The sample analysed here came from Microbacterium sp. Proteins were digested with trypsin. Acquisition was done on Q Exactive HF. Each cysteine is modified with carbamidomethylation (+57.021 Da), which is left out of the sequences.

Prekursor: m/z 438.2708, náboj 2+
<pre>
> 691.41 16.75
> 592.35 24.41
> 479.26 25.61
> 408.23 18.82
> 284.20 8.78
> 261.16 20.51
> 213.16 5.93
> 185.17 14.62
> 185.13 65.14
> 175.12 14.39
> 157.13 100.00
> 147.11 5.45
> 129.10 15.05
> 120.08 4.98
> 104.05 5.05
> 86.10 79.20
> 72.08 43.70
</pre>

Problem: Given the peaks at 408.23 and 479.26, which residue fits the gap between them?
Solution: A difference of 71.03 is observed; it matches alanine (A), residue mass 71.04.

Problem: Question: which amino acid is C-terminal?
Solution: Lysine (K).

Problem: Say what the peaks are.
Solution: y1 +K (147.11); y2 +N (261.16); y3 +F (408.23); y4 +A (479.26); y5 +L (592.35); y6 +V (691.41); b2 +AL (185.13); b3 +V (284.20); y1-H2O (129.10); a2 (157.13); int(LV-CO) (185.17); int(LV) (213.16); immonium V (72.08); immonium L/I (86.10); immonium F (120.08)

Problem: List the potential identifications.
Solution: ALVLAFNK (prob. 99%)